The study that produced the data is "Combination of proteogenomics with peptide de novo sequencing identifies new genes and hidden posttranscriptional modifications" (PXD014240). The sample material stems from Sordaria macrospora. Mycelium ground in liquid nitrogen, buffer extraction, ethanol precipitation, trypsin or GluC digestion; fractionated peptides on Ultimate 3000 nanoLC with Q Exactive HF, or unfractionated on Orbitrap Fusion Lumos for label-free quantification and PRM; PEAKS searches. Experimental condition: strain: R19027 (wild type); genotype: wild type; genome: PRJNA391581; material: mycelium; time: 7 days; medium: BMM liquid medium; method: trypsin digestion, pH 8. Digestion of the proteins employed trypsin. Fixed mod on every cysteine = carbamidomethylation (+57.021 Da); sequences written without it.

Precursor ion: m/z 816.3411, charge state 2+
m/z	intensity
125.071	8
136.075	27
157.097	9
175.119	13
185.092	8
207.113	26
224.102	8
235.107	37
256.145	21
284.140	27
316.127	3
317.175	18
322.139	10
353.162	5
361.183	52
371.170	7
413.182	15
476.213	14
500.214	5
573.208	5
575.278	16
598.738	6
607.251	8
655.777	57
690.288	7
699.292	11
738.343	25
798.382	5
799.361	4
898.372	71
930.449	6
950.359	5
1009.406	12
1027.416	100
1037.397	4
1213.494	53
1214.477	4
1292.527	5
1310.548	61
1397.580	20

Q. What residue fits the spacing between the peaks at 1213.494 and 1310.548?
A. With a residue mass of 97.053, proline (P) matches the gap of 97.054.

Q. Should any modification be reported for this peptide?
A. No modifications to list.

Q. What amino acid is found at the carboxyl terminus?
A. Arginine, R.

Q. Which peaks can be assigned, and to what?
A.
| m/z | ion |
|---|---|
| 175.119 | y1 |
| 361.183 | y3 |
| 476.213 | y4 |
| 575.278 | y5 |
| 738.343 | y6 |
| 898.372 | y7 |
| 1027.416 | y8 |
| 1213.494 | y9 |
| 607.251 | y9++ |
| 1310.548 | y10 |
| 655.777 | y10++ |
| 1397.580 | y11 |
| 699.292 | y11++ |
| 235.107 | b2 |
| 322.139 | b3 |
| 1009.406 | y8-H2O |
| 598.738 | y9-NH3++ |
| 1292.527 | y10-H2O |
| 690.288 | y11-H2O++ |
| 207.113 | a2 |
| 157.097 | internal-SP-CO |
| 185.092 | internal-SP |
| 256.145 | internal-PW-CO |
| 284.140 | internal-PW |
| 316.127 | internal-WE |
| 353.162 | internal-SPW-H2O |
| 371.170 | internal-SPW |
| 413.182 | internal-PWE |
| 500.214 | internal-SPWE |
| 573.208 | internal-PWEC |
| 136.075 | imm Y |

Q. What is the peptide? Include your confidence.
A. YASPWECYVDGER
Match confidence: 99%

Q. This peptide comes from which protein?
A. DUF427 domain-containing protein (SMACR_06858, A0A8S8ZPK4), residues 118 to 130.

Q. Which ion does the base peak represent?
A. The peak at m/z 1027.416 comes from y8, that is, the last 8 residues (ECYVDGER), charge 1+.

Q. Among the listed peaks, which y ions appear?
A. y1, y3, y4, y5, y6, y7, y8, y9, y10 and y11.